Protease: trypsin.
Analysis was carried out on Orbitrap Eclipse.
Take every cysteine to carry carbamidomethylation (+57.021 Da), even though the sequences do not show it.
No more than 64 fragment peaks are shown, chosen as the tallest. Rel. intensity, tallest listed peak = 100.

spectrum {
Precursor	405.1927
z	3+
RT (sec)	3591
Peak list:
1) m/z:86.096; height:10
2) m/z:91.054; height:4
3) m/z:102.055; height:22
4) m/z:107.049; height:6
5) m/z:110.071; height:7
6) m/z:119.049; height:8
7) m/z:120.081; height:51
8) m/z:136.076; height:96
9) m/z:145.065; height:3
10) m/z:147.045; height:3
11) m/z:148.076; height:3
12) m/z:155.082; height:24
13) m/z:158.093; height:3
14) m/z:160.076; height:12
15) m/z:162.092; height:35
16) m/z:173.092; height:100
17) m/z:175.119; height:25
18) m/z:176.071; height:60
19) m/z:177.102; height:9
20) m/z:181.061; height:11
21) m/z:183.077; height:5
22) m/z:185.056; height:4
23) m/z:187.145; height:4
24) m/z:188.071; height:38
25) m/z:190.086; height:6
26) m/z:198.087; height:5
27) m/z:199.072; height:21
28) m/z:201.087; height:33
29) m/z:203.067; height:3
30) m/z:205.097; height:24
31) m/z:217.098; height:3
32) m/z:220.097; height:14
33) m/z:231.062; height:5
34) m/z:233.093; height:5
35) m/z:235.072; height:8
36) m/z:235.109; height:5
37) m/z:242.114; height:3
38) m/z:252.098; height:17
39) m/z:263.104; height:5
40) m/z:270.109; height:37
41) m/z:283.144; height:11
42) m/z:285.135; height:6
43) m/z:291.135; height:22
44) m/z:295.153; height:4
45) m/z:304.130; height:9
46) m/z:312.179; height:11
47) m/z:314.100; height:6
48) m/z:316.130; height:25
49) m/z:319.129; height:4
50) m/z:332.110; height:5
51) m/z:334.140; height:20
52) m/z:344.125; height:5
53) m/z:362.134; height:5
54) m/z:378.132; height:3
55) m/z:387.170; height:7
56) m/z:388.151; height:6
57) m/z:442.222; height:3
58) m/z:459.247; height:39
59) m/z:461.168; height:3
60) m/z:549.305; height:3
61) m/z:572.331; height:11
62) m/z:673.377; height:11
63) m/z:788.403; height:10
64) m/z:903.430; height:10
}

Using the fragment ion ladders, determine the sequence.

The precursor, m/z 405.1927 with charge state 3+, has neutral mass 1212.556 Da.

From a start of water plus a proton (19.018), the y ions read from the C-terminal end:
y1 175.119: +156.101 = R
y2 312.179: +137.060 = H
y3 459.247: +147.068 = F
y4 572.331: +113.084 = L/I
y5 673.377: +101.046 = T
y6 788.403: +115.026 = D
y7 903.430: +115.027 = D
MH+ exceeds the last y ion by 310.13, corresponding to a gap consistent with F + Y

From these steps alone: (310.13 Da)DDTLFHR. Mass does not tell L from I, so L stands for either.

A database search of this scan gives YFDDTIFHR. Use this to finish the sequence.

YF accounts for the 310.13 gap (calc. 310.132).
The peptide's calculated mass is 1212.556 Da.

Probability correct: 0.99
Labelled peaks: immonium L/I = 86.096, immonium H = 110.071, immonium F = 120.081, immonium Y = 136.076, y1-NH3 = 158.093, y1 = 175.119, a2 = 283.144, y2-NH3 = 295.153, y2 = 312.179, internal-DDT-H2O = 314.100, internal-DDT = 332.110, internal-FDD = 378.132, y3-NH3 = 442.222, y3 = 459.247, y4 = 572.331, y5 = 673.377, y6 = 788.403, y7 = 903.430